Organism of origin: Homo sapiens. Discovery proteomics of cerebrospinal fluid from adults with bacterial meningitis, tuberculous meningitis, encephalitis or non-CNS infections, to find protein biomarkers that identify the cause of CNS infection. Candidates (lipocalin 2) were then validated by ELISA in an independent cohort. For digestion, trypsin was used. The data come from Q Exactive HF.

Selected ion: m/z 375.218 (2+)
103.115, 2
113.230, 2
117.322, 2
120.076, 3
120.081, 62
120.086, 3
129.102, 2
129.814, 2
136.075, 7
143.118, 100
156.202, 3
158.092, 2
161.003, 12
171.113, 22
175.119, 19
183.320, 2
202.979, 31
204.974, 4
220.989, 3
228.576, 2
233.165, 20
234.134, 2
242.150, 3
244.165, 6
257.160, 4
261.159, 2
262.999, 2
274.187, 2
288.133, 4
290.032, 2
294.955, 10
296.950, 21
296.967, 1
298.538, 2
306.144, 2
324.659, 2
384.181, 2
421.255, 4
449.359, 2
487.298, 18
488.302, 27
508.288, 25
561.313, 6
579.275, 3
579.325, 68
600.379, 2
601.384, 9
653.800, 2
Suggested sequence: GIASFVR
ID confidence: secure, 98%
Molecular formula: C34H56N10O9
Explained intensity: 60%
Organism: Homo sapiens
Precursor neutral mass: 748.421 Da
Peptide ends: one end was not made by the enzyme
Stretches of unproven order: G1-I2
Fragment annotation:
143.118,a2
579.325,y5
120.081,imm. F
508.288,y4
171.113,b2
175.119,y1
561.313,y5-H2O
257.160,y2-NH3
421.255,y3
288.133,internal ASF-H2O
242.150,b3
158.092,y1-NH3
306.144,internal ASF
274.187,y2